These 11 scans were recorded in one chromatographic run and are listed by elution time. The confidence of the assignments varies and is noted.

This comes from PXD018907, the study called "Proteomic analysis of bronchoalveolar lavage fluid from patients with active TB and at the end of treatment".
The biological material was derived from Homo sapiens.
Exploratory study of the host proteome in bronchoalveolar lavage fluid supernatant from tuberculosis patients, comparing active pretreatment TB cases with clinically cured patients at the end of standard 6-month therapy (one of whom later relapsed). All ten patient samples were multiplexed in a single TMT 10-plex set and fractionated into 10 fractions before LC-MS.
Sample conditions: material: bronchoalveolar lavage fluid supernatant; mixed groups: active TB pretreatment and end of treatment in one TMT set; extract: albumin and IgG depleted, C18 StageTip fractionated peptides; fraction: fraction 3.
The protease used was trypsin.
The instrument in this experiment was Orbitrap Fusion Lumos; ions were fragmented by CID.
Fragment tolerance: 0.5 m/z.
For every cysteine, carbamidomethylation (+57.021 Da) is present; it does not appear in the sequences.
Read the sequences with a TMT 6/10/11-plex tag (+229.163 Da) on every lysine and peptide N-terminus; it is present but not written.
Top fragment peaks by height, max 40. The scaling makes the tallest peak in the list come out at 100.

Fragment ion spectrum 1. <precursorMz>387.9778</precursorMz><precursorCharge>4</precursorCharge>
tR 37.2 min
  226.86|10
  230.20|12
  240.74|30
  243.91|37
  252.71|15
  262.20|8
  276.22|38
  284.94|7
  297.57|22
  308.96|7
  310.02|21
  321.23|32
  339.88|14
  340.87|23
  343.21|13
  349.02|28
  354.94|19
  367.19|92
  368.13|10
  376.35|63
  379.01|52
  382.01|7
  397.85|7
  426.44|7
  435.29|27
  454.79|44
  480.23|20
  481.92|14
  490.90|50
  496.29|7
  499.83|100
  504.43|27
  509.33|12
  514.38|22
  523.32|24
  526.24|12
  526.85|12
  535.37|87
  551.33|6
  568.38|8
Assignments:
m/z 240.74: b2++
m/z 276.22: b3++
m/z 321.23: y3++
m/z 340.87: b4++
m/z 367.19: b1
m/z 368.13: b1 iso1
m/z 376.35: y1
m/z 379.01: y4++
m/z 435.29: y5++
m/z 454.79: b6++
m/z 480.23: b2
m/z 499.83: y6++
m/z 504.43: y2
m/z 523.32: b7++ or a3
m/z 535.37: y7++
m/z 551.33: b3
Likeliest peptide: HLAELN(+0.98)HQK
Chance of being right: 95%

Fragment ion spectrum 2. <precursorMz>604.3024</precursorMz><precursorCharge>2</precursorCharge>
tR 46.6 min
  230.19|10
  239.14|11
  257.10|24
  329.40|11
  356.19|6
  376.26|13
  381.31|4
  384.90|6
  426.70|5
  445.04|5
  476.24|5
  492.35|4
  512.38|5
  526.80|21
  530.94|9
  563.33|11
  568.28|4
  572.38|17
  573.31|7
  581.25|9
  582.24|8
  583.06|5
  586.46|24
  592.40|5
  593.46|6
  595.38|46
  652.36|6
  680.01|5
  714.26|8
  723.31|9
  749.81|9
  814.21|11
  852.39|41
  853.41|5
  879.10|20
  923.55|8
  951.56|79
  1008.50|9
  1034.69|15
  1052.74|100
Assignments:
m/z 239.14: y2-H2O
m/z 257.10: y2
m/z 329.40: b1
m/z 356.19: y3
m/z 492.35: b2
m/z 563.33: b3
m/z 595.38: p-H2O++
m/z 723.31: b4
m/z 852.39: b5
m/z 853.41: b5 iso1
m/z 923.55: a6
m/z 951.56: b6
m/z 1034.69: b7-H2O
m/z 1052.74: b7
Likeliest peptide: VYACEVTH
Chance of being right: 99%

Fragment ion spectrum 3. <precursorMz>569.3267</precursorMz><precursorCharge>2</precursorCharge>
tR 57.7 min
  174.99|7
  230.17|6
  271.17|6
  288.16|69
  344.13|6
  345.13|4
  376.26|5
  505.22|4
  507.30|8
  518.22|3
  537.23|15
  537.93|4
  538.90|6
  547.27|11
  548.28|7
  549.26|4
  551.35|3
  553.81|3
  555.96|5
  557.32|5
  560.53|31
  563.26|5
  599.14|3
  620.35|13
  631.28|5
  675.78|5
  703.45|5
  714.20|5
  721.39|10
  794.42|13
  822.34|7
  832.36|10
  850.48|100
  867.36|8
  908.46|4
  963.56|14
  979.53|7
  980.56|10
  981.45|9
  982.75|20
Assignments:
m/z 174.99: y1
m/z 271.17: y2-NH3
m/z 288.16: y2
m/z 344.13: b1
m/z 507.30: b2
m/z 518.22: y4
m/z 560.53: p-H2O++
m/z 620.35: b3
m/z 631.28: y5
m/z 703.45: b4-H2O
m/z 721.39: b4
m/z 794.42: y6
m/z 832.36: b5-H2O
m/z 850.48: b5
m/z 963.56: b6
Likeliest peptide: NYITELR
Chance of being right: 99%

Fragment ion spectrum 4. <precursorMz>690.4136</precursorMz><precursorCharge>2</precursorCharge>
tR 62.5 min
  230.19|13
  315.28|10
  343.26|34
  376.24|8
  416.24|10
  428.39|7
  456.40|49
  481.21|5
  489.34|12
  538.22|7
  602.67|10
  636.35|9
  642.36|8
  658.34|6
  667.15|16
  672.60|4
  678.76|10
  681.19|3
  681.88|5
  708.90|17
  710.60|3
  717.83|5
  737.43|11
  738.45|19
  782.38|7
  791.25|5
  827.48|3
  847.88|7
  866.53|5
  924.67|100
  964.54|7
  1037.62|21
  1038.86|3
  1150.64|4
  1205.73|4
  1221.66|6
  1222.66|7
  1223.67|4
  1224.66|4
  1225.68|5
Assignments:
m/z 315.28: a1
m/z 343.26: b1
m/z 416.24: y4
m/z 428.39: a2
m/z 456.40: b2
m/z 642.36: y6
m/z 738.45: b5
m/z 827.48: y8
m/z 924.67: y9
m/z 964.54: b7
m/z 1037.62: y10
m/z 1205.73: b10
Likeliest peptide: LLPGQPEAVAR
Chance of being right: 99%

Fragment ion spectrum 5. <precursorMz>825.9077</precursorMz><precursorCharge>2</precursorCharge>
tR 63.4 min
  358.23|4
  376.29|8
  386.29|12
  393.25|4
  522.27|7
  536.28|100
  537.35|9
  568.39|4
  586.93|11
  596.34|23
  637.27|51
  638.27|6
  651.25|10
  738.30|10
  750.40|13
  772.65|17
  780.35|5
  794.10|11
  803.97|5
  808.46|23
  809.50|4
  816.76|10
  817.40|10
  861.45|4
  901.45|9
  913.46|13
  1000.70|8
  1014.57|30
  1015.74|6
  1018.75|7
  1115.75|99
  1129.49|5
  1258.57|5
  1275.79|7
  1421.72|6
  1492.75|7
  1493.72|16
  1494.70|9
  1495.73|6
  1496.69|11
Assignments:
m/z 358.23: y1-H2O
m/z 376.29: y1
m/z 393.25: b1
m/z 522.27: b2
m/z 536.28: y2
m/z 537.35: y2 iso1
m/z 637.27: b3
m/z 638.27: b3 iso1
m/z 651.25: y3
m/z 738.30: y4
m/z 750.40: b4
m/z 816.76: p-H2O++
m/z 901.45: y5
m/z 913.46: b5
m/z 1014.57: y6
m/z 1015.74: y6 iso1
m/z 1129.49: y7
Likeliest peptide: YEDLYSN(+0.98)CK
Chance of being right: 99%

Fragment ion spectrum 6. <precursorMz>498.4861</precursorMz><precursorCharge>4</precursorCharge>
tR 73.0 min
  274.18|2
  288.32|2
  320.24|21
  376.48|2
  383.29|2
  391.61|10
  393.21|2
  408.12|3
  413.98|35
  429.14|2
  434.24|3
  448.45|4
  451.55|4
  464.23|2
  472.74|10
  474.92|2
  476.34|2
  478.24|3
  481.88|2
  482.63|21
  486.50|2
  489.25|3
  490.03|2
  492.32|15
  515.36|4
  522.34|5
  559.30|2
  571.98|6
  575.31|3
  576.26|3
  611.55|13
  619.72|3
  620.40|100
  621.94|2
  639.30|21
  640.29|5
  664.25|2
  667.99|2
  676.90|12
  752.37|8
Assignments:
m/z 288.32: y2
m/z 320.24: b3++
m/z 393.21: b1
m/z 492.32: b2
m/z 522.34: y8++
m/z 559.30: y4-NH3
m/z 576.26: y4
m/z 620.40: y10++
m/z 639.30: b3
m/z 640.29: b3 iso1
m/z 676.90: y11++
m/z 752.37: b4
Likeliest peptide: YVM(+15.99)LPVADQDQCIR and a calcium ion in place of two protons (+37.947 Da), position not fixed by the fragments
Chance of being right: 90%

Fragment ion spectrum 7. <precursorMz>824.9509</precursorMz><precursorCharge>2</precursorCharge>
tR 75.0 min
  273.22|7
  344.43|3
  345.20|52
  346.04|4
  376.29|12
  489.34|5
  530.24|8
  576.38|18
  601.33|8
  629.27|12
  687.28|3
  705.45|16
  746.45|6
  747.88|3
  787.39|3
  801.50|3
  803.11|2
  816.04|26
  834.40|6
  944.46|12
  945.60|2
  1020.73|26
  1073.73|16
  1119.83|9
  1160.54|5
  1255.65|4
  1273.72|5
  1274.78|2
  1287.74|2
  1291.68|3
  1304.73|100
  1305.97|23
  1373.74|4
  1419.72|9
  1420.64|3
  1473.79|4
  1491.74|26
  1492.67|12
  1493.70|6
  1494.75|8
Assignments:
m/z 345.20: b1
m/z 376.29: y1
m/z 489.34: y2
m/z 530.24: b3
m/z 576.38: y3
m/z 601.33: a4
m/z 629.27: b4
m/z 705.45: y4
m/z 787.39: a5
m/z 816.04: p-H2O++
m/z 834.40: y5
m/z 944.46: b6
m/z 945.60: b6 iso1
m/z 1020.73: y6
m/z 1160.54: b8
m/z 1255.65: b9-H2O
m/z 1273.72: b9
m/z 1274.78: b9 iso1
m/z 1287.74: y9-NH3
m/z 1304.73: y9
Likeliest peptide: N(+0.98)GQVWEESLK
Chance of being right: 98%

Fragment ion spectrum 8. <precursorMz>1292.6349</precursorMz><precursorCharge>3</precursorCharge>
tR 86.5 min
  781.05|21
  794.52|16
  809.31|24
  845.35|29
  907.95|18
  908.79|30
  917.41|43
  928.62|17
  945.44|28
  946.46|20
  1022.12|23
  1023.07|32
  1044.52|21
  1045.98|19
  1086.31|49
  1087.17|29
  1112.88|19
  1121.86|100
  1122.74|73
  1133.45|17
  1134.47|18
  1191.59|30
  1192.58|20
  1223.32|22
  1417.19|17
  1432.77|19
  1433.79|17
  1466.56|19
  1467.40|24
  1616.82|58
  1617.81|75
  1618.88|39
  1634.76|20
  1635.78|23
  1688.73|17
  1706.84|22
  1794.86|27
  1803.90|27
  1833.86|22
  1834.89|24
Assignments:
m/z 794.52: b5
m/z 845.35: b13++
m/z 917.41: y15++ or b15++
m/z 945.44: y8
m/z 946.46: y8 iso1
m/z 1022.12: b17++
m/z 1044.52: y9
m/z 1086.31: b18++
m/z 1121.86: b19++
m/z 1133.45: b8
m/z 1191.59: y10
m/z 1192.58: y10 iso1
m/z 1223.32: y21++
m/z 1432.77: y12
m/z 1433.79: y12 iso1
m/z 1466.56: b24++
m/z 1616.82: y13-H2O
m/z 1617.81: y13-NH3
m/z 1618.88: y13-NH3 iso1
m/z 1634.76: y13
m/z 1635.78: y13 iso1
m/z 1688.73: b13
m/z 1833.86: y15
m/z 1834.89: y15 iso1
Likeliest peptide: YLCGAHSDGQLQEGSPIQAW(+15.99)QLFVNEESTIPR
Chance of being right: 40%

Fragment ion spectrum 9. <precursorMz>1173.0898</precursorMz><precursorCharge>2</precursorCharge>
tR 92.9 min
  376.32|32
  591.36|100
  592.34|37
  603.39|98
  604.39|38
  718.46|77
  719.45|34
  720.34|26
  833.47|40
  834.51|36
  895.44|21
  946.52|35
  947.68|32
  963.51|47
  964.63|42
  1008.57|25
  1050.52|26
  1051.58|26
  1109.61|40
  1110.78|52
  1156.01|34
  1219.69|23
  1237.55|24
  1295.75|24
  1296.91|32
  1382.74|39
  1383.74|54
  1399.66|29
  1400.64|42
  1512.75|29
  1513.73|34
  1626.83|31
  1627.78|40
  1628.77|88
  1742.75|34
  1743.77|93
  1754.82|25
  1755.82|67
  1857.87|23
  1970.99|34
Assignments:
m/z 376.32: y1
m/z 591.36: b3
m/z 592.34: b3 iso1
m/z 603.39: y3
m/z 604.39: y3 iso1
m/z 718.46: y4
m/z 719.45: y4 iso1
m/z 833.47: y5
m/z 946.52: y6
m/z 963.51: b6
m/z 1050.52: b7
m/z 1109.61: y7
m/z 1219.69: b8-NH3
m/z 1295.75: y8
m/z 1382.74: y9
m/z 1399.66: b9
m/z 1512.75: b10
m/z 1627.78: b11
m/z 1742.75: b12
m/z 1754.82: y12
Likeliest peptide: VFDENESWYLDDNIK
Chance of being right: 99%

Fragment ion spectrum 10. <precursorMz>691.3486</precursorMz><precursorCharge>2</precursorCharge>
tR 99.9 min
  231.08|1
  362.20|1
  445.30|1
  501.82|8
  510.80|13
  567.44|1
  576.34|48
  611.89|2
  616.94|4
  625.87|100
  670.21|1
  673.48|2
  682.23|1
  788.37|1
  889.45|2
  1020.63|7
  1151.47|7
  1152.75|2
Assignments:
m/z 231.08: y2
m/z 362.20: y3
m/z 788.37: b5
m/z 889.45: b6
m/z 1151.47: b8
Likeliest peptide: DLDSQTMMVL
Chance of being right: 90%

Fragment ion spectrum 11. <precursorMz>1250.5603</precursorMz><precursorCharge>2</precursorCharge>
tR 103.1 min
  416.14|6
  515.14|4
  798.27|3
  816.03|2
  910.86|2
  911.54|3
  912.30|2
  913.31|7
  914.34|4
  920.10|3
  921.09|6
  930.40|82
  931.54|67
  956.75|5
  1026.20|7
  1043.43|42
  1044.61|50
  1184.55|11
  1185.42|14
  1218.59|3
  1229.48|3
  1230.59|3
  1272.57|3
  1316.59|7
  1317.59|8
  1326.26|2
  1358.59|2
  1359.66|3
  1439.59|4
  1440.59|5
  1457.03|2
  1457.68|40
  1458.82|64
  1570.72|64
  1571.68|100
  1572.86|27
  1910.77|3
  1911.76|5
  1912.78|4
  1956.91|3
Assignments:
m/z 416.14: y3
m/z 913.31: y8-NH3
m/z 914.34: y8-NH3 iso1
m/z 930.40: y8
m/z 1043.43: y9
m/z 1184.55: b8
m/z 1229.48: y11
m/z 1316.59: y12
m/z 1358.59: b10
m/z 1439.59: b11-H2O
m/z 1440.59: b11-NH3
m/z 1457.68: b11
m/z 1570.72: b12
Likeliest peptide: DLCGCYSVSSVLPGCAEPWN
Chance of being right: 90%